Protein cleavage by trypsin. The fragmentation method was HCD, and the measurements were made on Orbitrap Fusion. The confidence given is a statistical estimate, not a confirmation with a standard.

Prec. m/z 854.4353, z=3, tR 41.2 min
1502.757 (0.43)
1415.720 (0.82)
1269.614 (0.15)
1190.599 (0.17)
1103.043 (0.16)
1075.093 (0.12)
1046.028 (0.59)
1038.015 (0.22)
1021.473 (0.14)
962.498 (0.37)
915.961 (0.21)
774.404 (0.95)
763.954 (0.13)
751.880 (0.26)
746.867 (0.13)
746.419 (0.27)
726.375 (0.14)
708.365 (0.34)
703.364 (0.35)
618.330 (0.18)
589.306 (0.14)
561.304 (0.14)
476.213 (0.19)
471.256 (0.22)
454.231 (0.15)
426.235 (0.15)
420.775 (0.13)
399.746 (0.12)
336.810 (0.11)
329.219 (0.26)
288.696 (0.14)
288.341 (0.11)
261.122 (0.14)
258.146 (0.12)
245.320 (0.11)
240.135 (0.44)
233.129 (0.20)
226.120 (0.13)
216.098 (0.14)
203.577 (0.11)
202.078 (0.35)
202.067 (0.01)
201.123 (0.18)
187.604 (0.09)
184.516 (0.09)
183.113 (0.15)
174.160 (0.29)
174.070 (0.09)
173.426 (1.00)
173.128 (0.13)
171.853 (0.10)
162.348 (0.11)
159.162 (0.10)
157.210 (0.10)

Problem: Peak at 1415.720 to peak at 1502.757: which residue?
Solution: A difference of 87.037 is observed; it matches serine (S), residue mass 87.032.

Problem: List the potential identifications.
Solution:
  LSGVNPYTNLSPQDITDKWDAVK	0.99

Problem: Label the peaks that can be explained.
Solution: 173.128 = a2, 183.113 = b2-H2O, 201.123 = b2, 216.098 = internal-TN, 226.120 = internal-PQ, 233.129 = internal-PY-CO, 240.135 = b3-H2O, 258.146 = b3, 261.122 = internal-PY, 426.235 = internal-LSPQ, 454.231 = b5-NH3, 471.256 = b5, 476.213 = internal-NPYT, 618.330 = y5, 708.365 = y12++, 746.419 = y6, 751.880 = y13++, 915.961 = y16++, 962.498 = y8, 1046.028 = y18++, 1103.043 = y19++, 1190.599 = y10, 1415.720 = y12, 1502.757 = y13